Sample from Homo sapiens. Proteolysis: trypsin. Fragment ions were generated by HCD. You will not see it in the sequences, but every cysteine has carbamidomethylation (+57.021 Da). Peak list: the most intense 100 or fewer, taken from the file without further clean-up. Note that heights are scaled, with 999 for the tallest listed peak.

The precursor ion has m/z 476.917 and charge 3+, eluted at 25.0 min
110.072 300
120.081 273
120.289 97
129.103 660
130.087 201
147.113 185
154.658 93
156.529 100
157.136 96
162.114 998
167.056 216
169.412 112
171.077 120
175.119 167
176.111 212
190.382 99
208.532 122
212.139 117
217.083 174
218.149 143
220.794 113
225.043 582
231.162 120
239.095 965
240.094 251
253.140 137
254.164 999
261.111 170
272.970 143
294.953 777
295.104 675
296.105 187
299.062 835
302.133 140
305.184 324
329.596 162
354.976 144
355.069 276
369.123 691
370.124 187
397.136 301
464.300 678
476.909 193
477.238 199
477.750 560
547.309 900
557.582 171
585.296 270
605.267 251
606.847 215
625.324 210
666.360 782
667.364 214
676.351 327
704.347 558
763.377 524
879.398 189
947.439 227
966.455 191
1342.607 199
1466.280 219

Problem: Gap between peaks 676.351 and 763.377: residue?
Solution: Between the peaks lies a gap of 87.026, matching serine (S), for which the residue mass is 87.032.

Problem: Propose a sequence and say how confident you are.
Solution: {"RPPISDSEELSAK": 0.99}

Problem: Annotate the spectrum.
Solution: 129.10 y1-H2O; 130.09 y1-NH3; 147.11 y1; 176.11 b3²⁺; 218.15 y2; 254.16 b2; 305.18 y3; 464.30 b4; 547.31 y5; 666.36 b6; 667.36 b6+i; 676.35 y6; 763.38 y7; 947.44 y9-H2O

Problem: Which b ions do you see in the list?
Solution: b2, b3, b4 and b6.

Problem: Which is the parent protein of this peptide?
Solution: Protein AF-9 (MLLT3, P42568), residues 284 to 296.

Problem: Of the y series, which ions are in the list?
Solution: y1, y2, y3, y5, y6 and y7.